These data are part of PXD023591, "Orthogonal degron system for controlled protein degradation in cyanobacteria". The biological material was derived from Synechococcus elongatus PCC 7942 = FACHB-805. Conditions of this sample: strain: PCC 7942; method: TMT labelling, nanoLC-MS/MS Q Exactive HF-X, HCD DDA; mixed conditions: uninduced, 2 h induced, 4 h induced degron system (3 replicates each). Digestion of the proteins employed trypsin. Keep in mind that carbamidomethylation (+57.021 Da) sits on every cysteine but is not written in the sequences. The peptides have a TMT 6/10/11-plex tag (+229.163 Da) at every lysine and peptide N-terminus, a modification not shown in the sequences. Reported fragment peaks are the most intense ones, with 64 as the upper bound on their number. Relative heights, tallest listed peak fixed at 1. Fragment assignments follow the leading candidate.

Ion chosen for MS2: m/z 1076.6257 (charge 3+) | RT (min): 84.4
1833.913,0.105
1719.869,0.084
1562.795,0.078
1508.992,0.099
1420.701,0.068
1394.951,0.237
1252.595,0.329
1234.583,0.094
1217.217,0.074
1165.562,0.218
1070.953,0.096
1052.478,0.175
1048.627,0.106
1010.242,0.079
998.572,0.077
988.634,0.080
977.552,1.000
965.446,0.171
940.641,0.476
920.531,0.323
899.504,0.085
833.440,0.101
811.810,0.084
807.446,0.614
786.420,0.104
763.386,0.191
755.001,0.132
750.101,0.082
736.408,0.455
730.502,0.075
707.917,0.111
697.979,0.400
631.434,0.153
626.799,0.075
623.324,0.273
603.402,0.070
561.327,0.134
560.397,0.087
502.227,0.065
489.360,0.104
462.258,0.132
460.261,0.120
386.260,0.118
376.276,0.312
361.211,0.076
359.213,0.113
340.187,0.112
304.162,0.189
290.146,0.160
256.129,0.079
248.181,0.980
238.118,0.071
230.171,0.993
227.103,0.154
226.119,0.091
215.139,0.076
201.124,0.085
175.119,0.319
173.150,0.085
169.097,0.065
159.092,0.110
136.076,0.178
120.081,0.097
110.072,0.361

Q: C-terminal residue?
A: Residue: lysine (K).

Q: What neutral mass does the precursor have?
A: 3226.855 Da, i.e. (m/z − 1.00728) × 3.

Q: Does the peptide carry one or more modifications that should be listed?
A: No, none.

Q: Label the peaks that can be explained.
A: 230.17: whole tag, 238.12: int SPA-H2O, 256.13: int SPA, 361.21: b1+, 376.28: y1+, 462.26: b2+, 489.36: y2+, 560.40: y3+, 561.33: b3+, 631.43: y4+, 697.98: y9++, 730.50: y5+, 755.00: y10++, 763.39: b5+, 940.64: y7+, 965.45: b7+, 988.63: y15++, 1052.48: b8+, 1070.95: parent-NH3+++, 1165.56: b9+, 1234.58: b10-H2O+, 1252.60: b10+, 1394.95: y9+, 1508.99: y10+, 1719.87: b15+, 1833.91: b16+

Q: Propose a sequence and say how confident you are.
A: MTVSDSDSLSPASLVNPKPLVAAIK 0.99

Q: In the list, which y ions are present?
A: y1, y2, y3, y4, y5, y7, y9, y10 and y15.

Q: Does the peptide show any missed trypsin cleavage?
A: It has none.

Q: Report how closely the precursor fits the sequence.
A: Error in ppm: +3.0 (calculated m/z 1076.6225).

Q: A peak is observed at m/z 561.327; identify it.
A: That's b3+ at m/z 561.327, in other words the first 3 residues (MTV), charge 1+.